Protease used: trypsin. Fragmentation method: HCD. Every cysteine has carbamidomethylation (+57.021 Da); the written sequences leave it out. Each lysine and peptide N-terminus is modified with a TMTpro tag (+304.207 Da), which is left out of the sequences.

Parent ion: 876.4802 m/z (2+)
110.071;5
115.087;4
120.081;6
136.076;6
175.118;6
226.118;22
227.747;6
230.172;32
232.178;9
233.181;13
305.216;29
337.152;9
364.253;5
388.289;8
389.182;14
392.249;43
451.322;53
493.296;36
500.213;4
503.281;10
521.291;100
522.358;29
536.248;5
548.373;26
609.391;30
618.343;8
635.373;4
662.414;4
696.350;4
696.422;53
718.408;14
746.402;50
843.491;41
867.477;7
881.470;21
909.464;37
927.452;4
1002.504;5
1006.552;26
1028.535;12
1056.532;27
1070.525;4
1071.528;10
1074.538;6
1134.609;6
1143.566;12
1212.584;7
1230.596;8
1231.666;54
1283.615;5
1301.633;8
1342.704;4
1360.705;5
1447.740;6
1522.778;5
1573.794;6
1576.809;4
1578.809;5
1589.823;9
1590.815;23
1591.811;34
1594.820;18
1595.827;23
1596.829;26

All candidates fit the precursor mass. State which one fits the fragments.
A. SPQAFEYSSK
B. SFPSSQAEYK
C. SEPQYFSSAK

C, SEPQYFSSAK. Matched b and y ions stand at 4 for A, 4 for B and 18 for C.

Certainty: very high
Ions assigned: y1+ +K (451.32), y2+ +A (522.36), y3+ +S (609.39), y4+ +S (696.42), y5+ +F (843.49), y6+ +Y (1006.55), y7+ +Q (1134.61), y8+ +P (1231.67), y9+ +E (1360.71), b1+ +S (392.25), b2+ +E (521.29), b3+ +P (618.34), b4+ +Q (746.40), b5+ +Y (909.46), b6+ +F (1056.53), b7+ +S (1143.57), b8+ +S (1230.60), b9+ +A (1301.63), y9-H2O+ (1342.70), b2-H2O+ (503.28), b8-H2O+ (1212.58), b9-H2O+ (1283.62), a1+ (364.25), a2+ (493.30), a4+ (718.41), a5+ (881.47), a6+ (1028.54), parent-H2O++ (867.48), int(PQ) (226.12), int(PQY) (389.18), int(PQYF) (536.25), immonium F (120.08), immonium Y (136.08), cleaved tag (305.22)